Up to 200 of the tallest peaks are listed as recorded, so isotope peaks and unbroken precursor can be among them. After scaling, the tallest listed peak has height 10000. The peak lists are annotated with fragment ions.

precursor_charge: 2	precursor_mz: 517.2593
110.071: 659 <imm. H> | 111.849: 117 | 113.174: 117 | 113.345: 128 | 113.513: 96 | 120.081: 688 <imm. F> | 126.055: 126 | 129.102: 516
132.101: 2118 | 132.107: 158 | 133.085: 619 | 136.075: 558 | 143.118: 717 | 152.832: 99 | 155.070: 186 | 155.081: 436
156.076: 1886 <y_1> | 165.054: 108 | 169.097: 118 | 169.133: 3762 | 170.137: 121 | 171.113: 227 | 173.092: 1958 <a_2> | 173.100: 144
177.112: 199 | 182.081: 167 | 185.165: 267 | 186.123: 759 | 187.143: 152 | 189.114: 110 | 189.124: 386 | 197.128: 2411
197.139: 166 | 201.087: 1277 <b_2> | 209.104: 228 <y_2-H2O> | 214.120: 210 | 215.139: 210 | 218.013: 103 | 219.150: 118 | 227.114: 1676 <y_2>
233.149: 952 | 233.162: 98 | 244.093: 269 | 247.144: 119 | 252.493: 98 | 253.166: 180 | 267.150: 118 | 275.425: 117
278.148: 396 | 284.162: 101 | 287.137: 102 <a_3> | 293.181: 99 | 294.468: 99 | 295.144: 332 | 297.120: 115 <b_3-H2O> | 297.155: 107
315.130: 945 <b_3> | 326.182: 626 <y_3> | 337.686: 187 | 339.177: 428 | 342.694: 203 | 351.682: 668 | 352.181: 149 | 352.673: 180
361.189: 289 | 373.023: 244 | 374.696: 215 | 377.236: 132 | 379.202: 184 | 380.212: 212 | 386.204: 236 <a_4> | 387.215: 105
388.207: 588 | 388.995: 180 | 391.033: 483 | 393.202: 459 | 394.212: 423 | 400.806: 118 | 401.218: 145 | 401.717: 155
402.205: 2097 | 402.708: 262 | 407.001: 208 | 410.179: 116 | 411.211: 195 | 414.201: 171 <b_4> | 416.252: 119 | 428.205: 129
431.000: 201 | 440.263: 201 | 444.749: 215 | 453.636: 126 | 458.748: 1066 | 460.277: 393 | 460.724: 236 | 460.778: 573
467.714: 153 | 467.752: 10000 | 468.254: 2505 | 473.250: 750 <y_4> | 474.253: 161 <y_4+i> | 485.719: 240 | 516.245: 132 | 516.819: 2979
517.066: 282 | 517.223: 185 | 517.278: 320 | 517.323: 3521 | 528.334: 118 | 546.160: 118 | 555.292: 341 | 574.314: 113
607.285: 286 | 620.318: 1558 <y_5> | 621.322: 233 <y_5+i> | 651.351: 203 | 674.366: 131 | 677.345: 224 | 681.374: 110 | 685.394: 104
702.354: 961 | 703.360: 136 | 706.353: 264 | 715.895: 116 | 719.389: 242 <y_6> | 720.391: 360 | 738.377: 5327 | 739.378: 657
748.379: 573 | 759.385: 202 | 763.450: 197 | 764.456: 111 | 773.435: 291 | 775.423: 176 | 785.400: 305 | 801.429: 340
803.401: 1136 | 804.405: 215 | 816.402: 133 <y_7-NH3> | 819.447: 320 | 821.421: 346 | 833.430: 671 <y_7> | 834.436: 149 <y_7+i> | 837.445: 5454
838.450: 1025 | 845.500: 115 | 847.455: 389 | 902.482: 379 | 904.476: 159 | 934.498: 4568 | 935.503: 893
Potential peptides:
1) AENVFFVAH (secure)
Modifications: none
Elemental formula: C49H68N12O13
Monoisotopic mass: 1032.5029 Da
Precursor mass error: +1.1 ppm
Share of listed intensity explained: 16%
Cleavages seen: 7 of 8
From protein: Cotranscriptional regulator ARB2A (ARB2A, Q8WUF8)
Protein positions: 284-292
Species: Homo sapiens
Measured neutral mass: 1032.504 Da
Apparently also in the isolation window: VPVSRDFTL (2+), giving y_1 (132.101), b_2 (197.128), y_2 (233.149), y_6 (738.377), b_7 (801.429), y_7 (837.445), y_8 (934.498)

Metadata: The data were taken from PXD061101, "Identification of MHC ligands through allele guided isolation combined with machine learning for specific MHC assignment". The material is from Homo sapiens. The study tests how the acetonitrile concentration used to elute MHC class I ligands from C18 cartridges changes which ligands are recovered, including modified peptides and allele-specific ligands. Immunoprecipitated MHC eluates from one cell line lysate were split and eluted with 5%, 20%, 35%, 50% acetonitrile or a sequential mix. The data also support a new MHC class I ligand prediction algorithm. Sample conditions: strain: LP-1; material: cell line MHC class I immunopeptides; extract: 50% acetonitrile C18 elution. Protease digestion: not performed. Fragmentation by HCD; spectra measured on Q Exactive.